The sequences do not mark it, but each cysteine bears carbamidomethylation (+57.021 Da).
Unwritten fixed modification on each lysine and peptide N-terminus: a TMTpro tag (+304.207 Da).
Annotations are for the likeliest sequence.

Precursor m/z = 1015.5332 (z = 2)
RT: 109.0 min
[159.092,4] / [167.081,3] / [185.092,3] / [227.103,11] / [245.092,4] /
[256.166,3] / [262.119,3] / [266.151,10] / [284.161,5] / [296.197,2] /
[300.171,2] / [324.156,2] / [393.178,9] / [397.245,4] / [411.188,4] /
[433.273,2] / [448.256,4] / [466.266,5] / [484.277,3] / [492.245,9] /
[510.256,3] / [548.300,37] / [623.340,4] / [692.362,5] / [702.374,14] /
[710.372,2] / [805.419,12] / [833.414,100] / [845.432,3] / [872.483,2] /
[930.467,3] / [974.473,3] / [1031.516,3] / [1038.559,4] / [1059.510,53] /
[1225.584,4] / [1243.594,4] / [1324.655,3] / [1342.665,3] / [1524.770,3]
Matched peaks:
ion	m/z
y(2)+ +WG	262.119
b(2)+ +GA	433.273
b(3)+ +D	548.300
b(5)+ +PG	702.374
b(6)+ +M	833.414
b(7)+ +P	930.467
b(8)+ +E	1059.510
b(10)+ +PS	1243.594
b(11)+ +V	1342.665
b(10)-H2O+	1225.584
b(11)-H2O+	1324.655
b(13)-H2O+	1524.770
a(6)+	805.419
a(8)+	1031.516
int(PS-H2O)	167.081
int(PS)	185.092
int(PE)	227.103
int(PSV-H2O)	266.151
int(PSV)	284.161
int(LW)	300.171
int(PEP)	324.156
int(PSVL)	397.245
int(PEPS)	411.188
int(PSVLS)	484.277
int(PEPSV)	510.256
int(PEPSVL)	623.340
Imm-W	159.092
Rank 1: GADPGMPEPSVLSLLWG
Certainty: confident, 99%
Lower-ranked matches: nothing close
Molecular formula: C86[13C]7H145N19[15N]2O27S
Monoisotopic mass: 2029.0515 Da
Error: +0.2 ppm
Explained intensity: 85%
Cleavages seen: 9 of 16
Protein's organism: Rattus norvegicus

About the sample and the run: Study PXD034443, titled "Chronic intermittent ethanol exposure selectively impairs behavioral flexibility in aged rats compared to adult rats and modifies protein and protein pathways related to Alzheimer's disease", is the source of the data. The sample analysed here came from Rattus norvegicus. Sample conditions: material: hippocampus; time: young adult (8 weeks old at start); tmt mix: ethanol gavage and water gavage rats; fraction: 6. Protease for the digest: trypsin. Source instrument: Q Exactive HF.